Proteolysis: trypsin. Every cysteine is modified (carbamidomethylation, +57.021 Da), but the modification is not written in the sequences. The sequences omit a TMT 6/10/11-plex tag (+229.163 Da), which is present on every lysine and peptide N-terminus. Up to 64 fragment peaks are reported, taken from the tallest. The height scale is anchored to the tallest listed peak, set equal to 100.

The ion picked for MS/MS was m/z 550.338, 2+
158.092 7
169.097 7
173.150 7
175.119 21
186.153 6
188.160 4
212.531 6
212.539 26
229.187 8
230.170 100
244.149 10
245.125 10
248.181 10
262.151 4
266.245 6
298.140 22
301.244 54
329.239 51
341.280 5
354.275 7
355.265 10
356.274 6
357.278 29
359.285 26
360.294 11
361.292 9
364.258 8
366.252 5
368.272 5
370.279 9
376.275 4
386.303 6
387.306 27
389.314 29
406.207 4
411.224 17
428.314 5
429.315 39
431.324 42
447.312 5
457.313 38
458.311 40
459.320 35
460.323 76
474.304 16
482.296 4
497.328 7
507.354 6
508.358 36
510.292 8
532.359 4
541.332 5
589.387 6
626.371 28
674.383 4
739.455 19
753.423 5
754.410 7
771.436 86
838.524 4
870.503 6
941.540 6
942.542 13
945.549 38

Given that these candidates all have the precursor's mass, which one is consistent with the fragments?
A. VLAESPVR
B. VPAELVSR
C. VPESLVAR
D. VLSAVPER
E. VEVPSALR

B, namely VPAELVSR. b and y ions matched in the spectrum: 3 for A, 10 for B, 5 for C, 3 for D and 3 for E.

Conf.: very high, 99%
Interpreted peaks: y1 175.119, y2 262.151, y4 474.304, y6 674.383, y7 771.436, b1 329.239, b3 497.328, b4 626.371, b5 739.455, b6 838.524, y1-NH3 158.092, y2-NH3 245.125, y7-H2O 753.423, y7-NH3 754.410, a1 301.244, parent-H2O++ 541.332, int(PAE) 298.140, int(PAEL) 411.224, int(PAELV) 510.292, cleaved tag 230.170